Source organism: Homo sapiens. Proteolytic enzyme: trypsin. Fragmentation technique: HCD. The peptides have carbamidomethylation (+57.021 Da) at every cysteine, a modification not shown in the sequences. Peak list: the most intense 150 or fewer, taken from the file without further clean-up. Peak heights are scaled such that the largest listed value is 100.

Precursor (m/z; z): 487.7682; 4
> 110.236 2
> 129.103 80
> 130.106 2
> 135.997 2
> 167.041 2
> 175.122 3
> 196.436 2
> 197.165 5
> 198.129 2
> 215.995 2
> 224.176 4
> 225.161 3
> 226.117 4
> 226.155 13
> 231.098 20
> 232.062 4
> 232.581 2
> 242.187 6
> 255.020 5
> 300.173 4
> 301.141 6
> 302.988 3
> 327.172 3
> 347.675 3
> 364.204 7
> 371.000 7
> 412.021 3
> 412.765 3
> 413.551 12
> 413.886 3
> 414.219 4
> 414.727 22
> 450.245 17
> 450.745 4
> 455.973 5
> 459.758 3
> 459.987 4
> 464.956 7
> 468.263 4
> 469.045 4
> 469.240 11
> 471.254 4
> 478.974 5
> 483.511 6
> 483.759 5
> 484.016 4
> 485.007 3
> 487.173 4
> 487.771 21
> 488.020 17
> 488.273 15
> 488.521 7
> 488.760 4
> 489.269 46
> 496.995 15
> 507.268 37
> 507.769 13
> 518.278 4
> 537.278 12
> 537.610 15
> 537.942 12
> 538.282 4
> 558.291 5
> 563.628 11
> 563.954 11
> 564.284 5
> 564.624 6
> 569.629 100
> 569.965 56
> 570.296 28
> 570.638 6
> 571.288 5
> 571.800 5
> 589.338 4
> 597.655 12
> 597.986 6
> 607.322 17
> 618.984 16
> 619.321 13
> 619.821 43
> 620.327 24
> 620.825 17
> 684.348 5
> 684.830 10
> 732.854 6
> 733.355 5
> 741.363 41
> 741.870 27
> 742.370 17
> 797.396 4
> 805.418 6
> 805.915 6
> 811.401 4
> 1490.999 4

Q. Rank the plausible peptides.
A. KLPKNEPQNATGAPGRNR (secure, 99%)

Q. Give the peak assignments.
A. y1 175.122; y5 2+ 300.173; y7 2+ 364.204; y8 2+ 414.727; y9 2+ 450.245; y10 2+ 507.268; y11 2+ 571.288; y12 2+ 619.821; y12 3+ 413.551; y13 2+ 684.348; y14 2+ 741.363; y15 2+ 805.418; y15 3+ 537.278; y16 3+ 569.629; y17 3+ 607.322; b2 242.187; b8 2+ 468.263; y6-NH3 2+ 327.172; y14-NH3 2+ 732.854; b2-H2O 224.176; b2-NH3 225.161; b8-NH3 2+ 459.758; precursor-NH3 4+ 483.511; precursor 4+ 487.771; PQ internal 226.117; PK internal 226.155; PKNE internal 469.240; y12 3+ iso1 413.886; y12 3+ iso2 414.219; y9 2+ iso1 450.745; precursor-NH3 4+ iso1 483.759; precursor 4+ iso1 488.020; precursor 4+ iso2 488.273; precursor 4+ iso3 488.521; y10 2+ iso1 507.769; y15 3+ iso1 537.610; y15 3+ iso2 537.942; y15 3+ iso3 538.282; y16 3+ iso1 569.965; y16 3+ iso2 570.296; y12 2+ iso1 620.327; y12 2+ iso2 620.825; y14-NH3 2+ iso1 733.355; y14 2+ iso1 741.870; y14 2+ iso2 742.370; y15 2+ iso1 805.915

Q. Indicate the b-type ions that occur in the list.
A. b2 and b8.

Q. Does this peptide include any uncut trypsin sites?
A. n = 3; after K1, K4 and R16.